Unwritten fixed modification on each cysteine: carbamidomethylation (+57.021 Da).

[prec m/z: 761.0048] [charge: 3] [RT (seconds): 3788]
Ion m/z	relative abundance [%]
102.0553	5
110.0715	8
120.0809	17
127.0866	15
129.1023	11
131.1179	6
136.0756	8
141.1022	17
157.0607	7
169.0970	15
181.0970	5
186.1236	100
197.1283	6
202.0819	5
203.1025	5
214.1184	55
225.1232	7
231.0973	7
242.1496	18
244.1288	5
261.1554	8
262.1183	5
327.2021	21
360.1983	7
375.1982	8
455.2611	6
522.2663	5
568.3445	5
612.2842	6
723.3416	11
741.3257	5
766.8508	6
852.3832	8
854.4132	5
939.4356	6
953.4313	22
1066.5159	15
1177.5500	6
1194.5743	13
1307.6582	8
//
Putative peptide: SSDNPTFTEYDGIIEHDANR
Match confidence: probable
Modifications: none; Chemical formula: C96H141N27O38; Bond coverage: 6 of 19; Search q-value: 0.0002; Stretches of unproven order: S1-N4, P5-F7, T8-I13, H16-D17, A18-R20
Ions assigned:
y(3)	360.1983
y(5)	612.2842
y(6)	741.3257
y(7)	854.4132
y(13)²⁺	766.8508
y(16)²⁺	939.4356
b(2)-H2O	157.0607
imm E	102.0553
imm H	110.0715
imm F	120.0809
imm Y	136.0756
Probably mixed in: NVIQLTESNFNNK (2+, m/z 760.89): b(2) 214.1184, y(2) 261.1554, b(3) 327.2021, y(3) 375.1982, b(4) 455.2611, y(4) 522.2663, b(5) 568.3445, y(6) 723.3416, y(7) 852.3832, y(8) 953.4313, y(9) 1066.5159, y(10) 1194.5743, y(11) 1307.6582

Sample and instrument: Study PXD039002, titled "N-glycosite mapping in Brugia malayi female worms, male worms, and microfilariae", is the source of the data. The analysed material came from Brugia malayi. Conditions of this sample: material: microfilariae; time: microfilariae; treatment: PNGase F deglycosylation in 18O water; extract: total tryptic peptides (no enrichment). Cleavage enzyme: trypsin. The peptide ions were fragmented by HCD; the mass spectrometer was Q Exactive.